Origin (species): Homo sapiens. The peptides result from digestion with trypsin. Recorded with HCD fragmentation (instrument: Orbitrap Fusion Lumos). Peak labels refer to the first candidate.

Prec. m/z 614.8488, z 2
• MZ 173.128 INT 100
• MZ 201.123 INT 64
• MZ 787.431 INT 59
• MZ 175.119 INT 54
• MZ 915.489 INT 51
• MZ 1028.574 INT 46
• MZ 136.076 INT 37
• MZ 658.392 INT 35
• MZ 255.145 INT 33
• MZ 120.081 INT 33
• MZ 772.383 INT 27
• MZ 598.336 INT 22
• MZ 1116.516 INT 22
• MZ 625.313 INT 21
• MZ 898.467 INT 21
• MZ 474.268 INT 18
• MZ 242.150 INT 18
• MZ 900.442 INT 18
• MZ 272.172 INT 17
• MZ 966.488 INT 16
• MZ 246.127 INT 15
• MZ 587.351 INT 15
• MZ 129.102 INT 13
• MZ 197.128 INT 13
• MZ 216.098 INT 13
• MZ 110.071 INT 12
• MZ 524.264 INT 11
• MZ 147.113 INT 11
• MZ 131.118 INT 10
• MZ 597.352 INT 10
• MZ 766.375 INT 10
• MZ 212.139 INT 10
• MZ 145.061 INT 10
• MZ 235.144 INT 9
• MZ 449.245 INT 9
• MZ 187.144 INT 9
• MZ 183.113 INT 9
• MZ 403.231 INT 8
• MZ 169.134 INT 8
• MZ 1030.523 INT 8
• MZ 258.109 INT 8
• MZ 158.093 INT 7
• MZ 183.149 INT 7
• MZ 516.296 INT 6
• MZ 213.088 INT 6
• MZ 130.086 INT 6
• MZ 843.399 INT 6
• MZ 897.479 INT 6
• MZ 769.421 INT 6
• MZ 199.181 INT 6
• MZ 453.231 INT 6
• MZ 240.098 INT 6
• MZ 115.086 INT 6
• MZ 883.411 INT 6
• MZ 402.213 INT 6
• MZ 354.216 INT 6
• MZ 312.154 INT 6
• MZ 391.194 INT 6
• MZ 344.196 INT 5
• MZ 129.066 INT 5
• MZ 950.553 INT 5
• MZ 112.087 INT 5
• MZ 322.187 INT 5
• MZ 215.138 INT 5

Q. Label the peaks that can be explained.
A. 175.12 y1, 403.23 y3, 474.27 y4, 587.35 y5, 658.39 y6, 787.43 y7, 915.49 y8, 1028.57 y9, 201.12 b2, 158.09 y1-NH3, 769.42 y7-H2O, 897.48 y8-H2O, 898.47 y8-NH3, 449.25 y8-H2O(2+), 183.11 b2-H2O, 625.31 b6-NH3, 173.13 a2, 240.10 int(QE-H2O), 242.15 int(IQ), 258.11 int(QE), 112.09 imm R-NH3

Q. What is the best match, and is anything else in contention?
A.
1. TVIQEALALDR [almost certain]

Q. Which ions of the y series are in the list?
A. y1, y3, y4, y5, y6, y7, y8 and y9.

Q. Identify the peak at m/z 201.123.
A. The signal at m/z 201.123 is annotated b2: the first 2 residues (TV), charge 1+.

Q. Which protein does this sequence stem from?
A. Serine/threonine-protein kinase 11-interacting protein (STK11IP, Q8N1F8), residues 1078 to 1088.